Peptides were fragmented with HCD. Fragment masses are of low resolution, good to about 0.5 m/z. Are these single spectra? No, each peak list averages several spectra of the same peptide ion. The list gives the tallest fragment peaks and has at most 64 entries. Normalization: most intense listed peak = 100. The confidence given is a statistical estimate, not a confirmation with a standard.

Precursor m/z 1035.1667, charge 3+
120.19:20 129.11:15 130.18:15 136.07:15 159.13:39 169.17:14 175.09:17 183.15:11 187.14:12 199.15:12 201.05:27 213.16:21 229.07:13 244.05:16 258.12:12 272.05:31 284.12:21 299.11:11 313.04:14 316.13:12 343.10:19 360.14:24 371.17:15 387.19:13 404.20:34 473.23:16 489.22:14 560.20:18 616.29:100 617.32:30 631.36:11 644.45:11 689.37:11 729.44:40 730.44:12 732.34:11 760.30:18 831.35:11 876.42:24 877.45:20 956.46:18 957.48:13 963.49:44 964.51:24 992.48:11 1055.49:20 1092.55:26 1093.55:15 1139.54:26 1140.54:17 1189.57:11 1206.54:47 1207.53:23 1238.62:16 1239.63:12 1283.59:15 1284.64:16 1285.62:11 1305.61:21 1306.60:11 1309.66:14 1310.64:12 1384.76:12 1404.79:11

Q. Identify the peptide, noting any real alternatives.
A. AEAVTNEQLVEEAWEVVNESFLPDAASR [high]

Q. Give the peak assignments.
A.
120.19 Imm-F
159.13 Imm-W
175.09 y(1)
183.15 b(2)-H2O
201.05 b(2)
244.05 a(3) or y(2)-H2O
272.05 b(3)
316.13 y(3)-NH3
371.17 b(4)
387.19 y(4)-NH3
404.20 y(4)
616.29 y(6)
617.32 y(6) isotope
729.44 y(7)
730.44 y(7) isotope
876.42 y(8)
956.46 b(9)
957.48 b(9) isotope
963.49 y(9)
964.51 y(9) isotope
1055.49 b(10)
1092.55 y(10)
1093.55 y(10) isotope
1189.57 y(11)-NH3
1206.54 y(11)
1207.53 y(11) isotope
1305.61 y(12)
1306.60 y(12) isotope
1384.76 b(13)
1404.79 y(13)

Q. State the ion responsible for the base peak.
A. At m/z 616.29: y(6), corresponding to the last 6 residues (PDAASR), charge 1+.

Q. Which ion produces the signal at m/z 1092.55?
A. m/z 1092.55, ion y(10), the last 10 residues (ESFLPDAASR), charge 1+.

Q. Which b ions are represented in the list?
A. b2, b3, b4, b9, b10 and b13.

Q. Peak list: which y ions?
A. y1, y4, y6, y7, y8, y9, y10, y11, y12 and y13.